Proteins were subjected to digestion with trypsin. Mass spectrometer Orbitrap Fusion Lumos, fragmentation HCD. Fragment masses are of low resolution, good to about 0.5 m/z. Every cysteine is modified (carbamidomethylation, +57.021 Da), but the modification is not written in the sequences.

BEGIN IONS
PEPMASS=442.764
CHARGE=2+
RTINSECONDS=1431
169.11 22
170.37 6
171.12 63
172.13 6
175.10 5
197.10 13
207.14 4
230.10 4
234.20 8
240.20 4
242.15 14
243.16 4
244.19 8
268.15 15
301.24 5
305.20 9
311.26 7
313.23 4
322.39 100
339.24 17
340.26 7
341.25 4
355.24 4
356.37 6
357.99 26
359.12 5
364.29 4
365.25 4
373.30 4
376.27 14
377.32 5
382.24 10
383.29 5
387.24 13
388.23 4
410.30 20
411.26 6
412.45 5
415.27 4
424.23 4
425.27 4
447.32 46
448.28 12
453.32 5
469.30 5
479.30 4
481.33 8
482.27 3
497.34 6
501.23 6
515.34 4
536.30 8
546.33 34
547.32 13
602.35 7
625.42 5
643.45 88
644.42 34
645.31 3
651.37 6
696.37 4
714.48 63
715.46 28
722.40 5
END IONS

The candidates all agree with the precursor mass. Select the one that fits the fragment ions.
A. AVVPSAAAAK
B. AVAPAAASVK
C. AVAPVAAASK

C - AVAPVAAASK. Matched ions (b and y): 3 for A, 10 for B and 13 for C.

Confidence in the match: 99%
Marked peaks: 234.20 (y2) | 305.20 (y3) | 376.27 (y4) | 447.32 (y5) | 546.33 (y6) | 643.45 (y7) | 322.39 (y7(2+)) | 714.48 (y8) | 357.99 (y8(2+)) | 171.12 (b2) | 242.15 (b3) | 339.24 (b4) | 651.37 (b8) | 625.42 (y7-H2O) | 311.26 (a4) | 410.30 (a5) | 481.33 (a6) | 448.28 (y5 isotope) | 547.32 (y6 isotope) | 644.42 (y7 isotope) | 715.46 (y8 isotope)